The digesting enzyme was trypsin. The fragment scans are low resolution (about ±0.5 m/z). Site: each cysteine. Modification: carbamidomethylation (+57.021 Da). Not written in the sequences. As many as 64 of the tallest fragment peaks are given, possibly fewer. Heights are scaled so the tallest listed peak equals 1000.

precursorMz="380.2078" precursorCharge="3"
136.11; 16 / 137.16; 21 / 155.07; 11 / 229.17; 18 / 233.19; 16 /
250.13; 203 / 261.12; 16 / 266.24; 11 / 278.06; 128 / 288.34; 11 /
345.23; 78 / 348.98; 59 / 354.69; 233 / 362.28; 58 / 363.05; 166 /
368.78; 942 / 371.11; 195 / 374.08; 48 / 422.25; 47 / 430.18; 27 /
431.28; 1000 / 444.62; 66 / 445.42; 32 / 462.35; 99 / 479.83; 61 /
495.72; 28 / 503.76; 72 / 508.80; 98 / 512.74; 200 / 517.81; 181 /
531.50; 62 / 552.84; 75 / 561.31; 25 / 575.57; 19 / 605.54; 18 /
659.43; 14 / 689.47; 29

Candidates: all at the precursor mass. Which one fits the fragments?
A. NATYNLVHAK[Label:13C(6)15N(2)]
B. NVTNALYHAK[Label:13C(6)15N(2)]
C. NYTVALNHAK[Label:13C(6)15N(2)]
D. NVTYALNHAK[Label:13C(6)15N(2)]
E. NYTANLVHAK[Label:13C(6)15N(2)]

E. b and y ion matches: 8 for A, 3 for B, 5 for C, 3 for D and 10 for E.

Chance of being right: 99%
Fragment assignments: 363.05 (y3 +HAK[Label:13C(6)15N(2)]); 462.35 (y4 +V); 689.47 (y6 +NL); 431.28 (y8++ +TA); 512.74 (y9++ +Y); 278.06 (b2 +NY); 137.16 (y1-H2O); 503.76 (y9-H2O++); 362.28 (b3-NH3); 250.13 (a2)